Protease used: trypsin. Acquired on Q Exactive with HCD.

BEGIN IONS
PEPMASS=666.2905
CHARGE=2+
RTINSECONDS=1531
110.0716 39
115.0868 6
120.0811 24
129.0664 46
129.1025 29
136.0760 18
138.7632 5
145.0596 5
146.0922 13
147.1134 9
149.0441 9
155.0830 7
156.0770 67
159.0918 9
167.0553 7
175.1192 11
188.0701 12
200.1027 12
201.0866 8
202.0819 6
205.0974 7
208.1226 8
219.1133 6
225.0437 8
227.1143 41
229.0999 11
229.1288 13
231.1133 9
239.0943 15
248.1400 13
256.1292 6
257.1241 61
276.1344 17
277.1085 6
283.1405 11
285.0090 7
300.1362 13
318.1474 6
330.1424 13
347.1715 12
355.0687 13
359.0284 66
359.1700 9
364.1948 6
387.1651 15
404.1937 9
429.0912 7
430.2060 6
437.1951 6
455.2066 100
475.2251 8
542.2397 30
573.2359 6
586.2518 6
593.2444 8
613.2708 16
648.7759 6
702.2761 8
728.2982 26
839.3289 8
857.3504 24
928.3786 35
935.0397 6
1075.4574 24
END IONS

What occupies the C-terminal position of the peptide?
Histidine, H.

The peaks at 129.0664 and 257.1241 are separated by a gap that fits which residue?
A residue mass of 128.0586, that of glutamine (Q), matches the observed gap of 128.0577.

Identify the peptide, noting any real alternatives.
- GAQFAEDASPMAH (prob. 0.99)

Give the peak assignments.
{"455.2066": "y4", "156.0770": "y1", "257.1241": "b3", "129.0664": "b2", "227.1143": "y2", "110.0716": "imm. H", "928.3786": "y9", "542.2397": "y5", "728.2982": "y7", "857.3504": "y8", "1075.4574": "y10", "120.0811": "imm. F", "276.1344": "internal-QF", "613.2708": "y6", "387.1651": "b4-NH3", "229.1288": "a3", "248.1400": "internal-QF-CO", "300.1362": "internal-PMA", "347.1715": "internal-AQF", "200.1027": "internal-AQ", "229.0999": "internal-PM", "404.1937": "b4", "593.2444": "y11-H2O^2", "839.3289": "y8-H2O", "201.0866": "internal-AE", "702.2761": "b7-NH3", "475.2251": "b5", "219.1133": "internal-FA", "586.2518": "b6-H2O", "437.1951": "y4-H2O", "256.1292": "internal-ASP"}

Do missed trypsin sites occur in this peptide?
No site was missed.

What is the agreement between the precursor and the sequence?
Theoretical m/z = 666.2879, thus error = +3.9 ppm.

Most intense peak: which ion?
m/z 455.2066 is labelled y4, which refers to the last 4 residues (PMAH), charge 1+.